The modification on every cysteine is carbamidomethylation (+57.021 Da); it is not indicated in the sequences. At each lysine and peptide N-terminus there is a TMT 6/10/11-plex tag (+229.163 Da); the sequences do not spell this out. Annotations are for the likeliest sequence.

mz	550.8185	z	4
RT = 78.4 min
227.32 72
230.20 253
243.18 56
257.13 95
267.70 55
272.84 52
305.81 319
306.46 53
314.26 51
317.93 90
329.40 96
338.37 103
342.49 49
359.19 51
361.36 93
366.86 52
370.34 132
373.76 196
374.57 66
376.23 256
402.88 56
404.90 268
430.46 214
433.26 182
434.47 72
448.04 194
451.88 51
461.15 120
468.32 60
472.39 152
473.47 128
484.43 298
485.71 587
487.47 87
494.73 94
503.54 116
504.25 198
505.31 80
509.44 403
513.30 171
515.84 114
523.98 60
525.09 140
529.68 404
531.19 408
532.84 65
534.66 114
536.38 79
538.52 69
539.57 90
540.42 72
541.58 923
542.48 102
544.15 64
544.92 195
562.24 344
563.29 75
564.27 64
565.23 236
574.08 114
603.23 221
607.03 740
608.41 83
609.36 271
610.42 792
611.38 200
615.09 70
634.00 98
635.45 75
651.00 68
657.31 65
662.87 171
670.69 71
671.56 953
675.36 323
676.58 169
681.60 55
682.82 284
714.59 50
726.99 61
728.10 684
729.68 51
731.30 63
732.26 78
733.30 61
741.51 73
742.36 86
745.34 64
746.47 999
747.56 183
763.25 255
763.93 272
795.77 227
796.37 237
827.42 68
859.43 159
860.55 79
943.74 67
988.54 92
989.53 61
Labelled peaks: 746.47 b5+ | 671.56 y7++ | 541.58 y5++ | 610.42 y3+ | 607.03 y6++ | 728.10 y8++ | 485.71 y8+++ or b7-H2O++ | 509.44 y9+++ | 562.24 b3+ | 675.36 b4+ | 305.81 y3++ | 484.43 y4++ | 763.93 y9++ | 376.23 y1+ | 430.46 b6++ | 611.38 y3+ isotope | 747.56 b5+ isotope | 433.26 a2+ | 513.30 y2+ | 859.43 b6+ | 461.15 b2+ | 257.13 y2++ | 494.73 b7++ | 988.54 b7+ | 608.41 b9-H2O++ | 860.55 b6+ isotope | 563.29 b3+ isotope | 657.31 b4-H2O+ | 989.53 b7+ isotope
Hits:
  ACTLAIEMNKPHK: near certain, 99%
PTMs: only the fixed ones
Chemical formula: C88[13C]12H169N22[15N]3O25S2
Precursor mass error: -1.3 ppm
Share of listed intensity explained: 54%
Bond coverage: 11 of 12
Protein match: U3 small nucleolar RNA-associated protein 13 (PAPYR_5919, A0ABQ8UGI1)
Location: 793-805
Measured neutral mass: 2199.245 Da

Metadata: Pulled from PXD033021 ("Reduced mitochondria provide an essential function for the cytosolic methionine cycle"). Source organism: Paratrimastix pyriformis. Experimental condition: material: cells; tmt channels: differential centrifugation subcellular fractions (LOPIT). The proteins underwent trypsin digestion. Instrument = Orbitrap Fusion; fragmentation = CID. Expect fragment mass errors of up to 0.5 m/z.